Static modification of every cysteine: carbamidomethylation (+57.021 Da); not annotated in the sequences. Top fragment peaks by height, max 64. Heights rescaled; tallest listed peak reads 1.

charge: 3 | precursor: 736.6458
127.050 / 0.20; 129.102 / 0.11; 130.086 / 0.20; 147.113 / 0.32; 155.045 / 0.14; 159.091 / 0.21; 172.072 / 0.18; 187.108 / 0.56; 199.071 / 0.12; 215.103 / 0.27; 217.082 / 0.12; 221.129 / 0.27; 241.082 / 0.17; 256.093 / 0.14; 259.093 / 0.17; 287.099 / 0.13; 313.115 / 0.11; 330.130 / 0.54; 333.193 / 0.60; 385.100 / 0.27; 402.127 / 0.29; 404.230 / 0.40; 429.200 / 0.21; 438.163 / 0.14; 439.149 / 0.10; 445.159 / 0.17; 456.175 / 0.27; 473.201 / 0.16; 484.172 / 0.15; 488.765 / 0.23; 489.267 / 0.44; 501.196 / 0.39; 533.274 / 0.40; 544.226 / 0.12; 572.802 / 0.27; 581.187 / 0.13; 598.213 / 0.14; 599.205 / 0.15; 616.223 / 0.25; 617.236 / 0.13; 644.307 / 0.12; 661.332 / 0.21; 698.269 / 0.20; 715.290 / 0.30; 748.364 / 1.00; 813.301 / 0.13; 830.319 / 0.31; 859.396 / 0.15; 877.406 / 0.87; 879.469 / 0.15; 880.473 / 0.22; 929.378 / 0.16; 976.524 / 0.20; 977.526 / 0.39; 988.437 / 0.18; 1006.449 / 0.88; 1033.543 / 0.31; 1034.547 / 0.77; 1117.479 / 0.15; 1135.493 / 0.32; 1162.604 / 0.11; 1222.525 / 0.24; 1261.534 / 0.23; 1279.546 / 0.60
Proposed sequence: GNDDVDVDVGSEEESQEAWK
Probability correct: 99%
Chemical formula: C90H134N24O41
Theoretical neutral mass: 2206.9138 Da
Precursor mass error: +0.8 ppm
Intensity explained: 72%
Cleavages seen: 18 of 19
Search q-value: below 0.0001
Precursor neutral mass: 2206.916 Da
What each peak is:
127.050 / 0.20 (?); 129.102 / 0.11 (y1-18); 130.086 / 0.20 (y1-17); 147.113 / 0.32 (y1); 155.045 / 0.14 (b2-17); 159.091 / 0.21 (imm(W)); 172.072 / 0.18 (b2); 187.108 / 0.56 (int. DV-28); 199.071 / 0.12 (int. SE-18); 215.103 / 0.27 (int. DV); 217.082 / 0.12 (int. SE); 221.129 / 0.27 (?); 241.082 / 0.17 (int. EE-18); 256.093 / 0.14 (?); 259.093 / 0.17 (int. EE); 287.099 / 0.13 (b3); 313.115 / 0.11 (?); 330.130 / 0.54 (int. DDV); 333.193 / 0.60 (y2); 385.100 / 0.27 (b4-17); 402.127 / 0.29 (b4); 404.230 / 0.40 (y3); 429.200 / 0.21 (int. DVDV); 438.163 / 0.14 (?); 439.149 / 0.10 (?); 445.159 / 0.17 (int. DDVD); 456.175 / 0.27 (?); 473.201 / 0.16 (a5); 484.172 / 0.15 (b5-17); 488.765 / 0.23 (?); 489.267 / 0.44 (?); 501.196 / 0.39 (b5); 533.274 / 0.40 (y4); 544.226 / 0.12 (?); 572.802 / 0.27 (?); 581.187 / 0.13 (?); 598.213 / 0.14 (b6-18); 599.205 / 0.15 (?); 616.223 / 0.25 (b6); 617.236 / 0.13 (?); 644.307 / 0.12 (y5-17); 661.332 / 0.21 (y5); 698.269 / 0.20 (b7-17); 715.290 / 0.30 (b7); 748.364 / 1.00 (y6); 813.301 / 0.13 (?); 830.319 / 0.31 (b8); 859.396 / 0.15 (y7-18); 877.406 / 0.87 (y7); 879.469 / 0.15 (?); 880.473 / 0.22 (?); 929.378 / 0.16 (b9); 976.524 / 0.20 (?); 977.526 / 0.39 (?); 988.437 / 0.18 (y8-18); 1006.449 / 0.88 (y8); 1033.543 / 0.31 (?); 1034.547 / 0.77 (?); 1117.479 / 0.15 (y9-18); 1135.493 / 0.32 (y9); 1162.604 / 0.11 (?); 1222.525 / 0.24 (y10); 1261.534 / 0.23 (y11-18); 1279.546 / 0.60 (y11)

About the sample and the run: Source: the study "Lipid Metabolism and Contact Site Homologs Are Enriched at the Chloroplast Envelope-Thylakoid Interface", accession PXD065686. The sample under study is from Lathyrus oleraceus. Sample details: material: chloroplast membrane fraction; extract: sucrose gradient membrane fraction, in-gel tryptic digest. Protease: trypsin. The instrument used was Orbitrap Eclipse.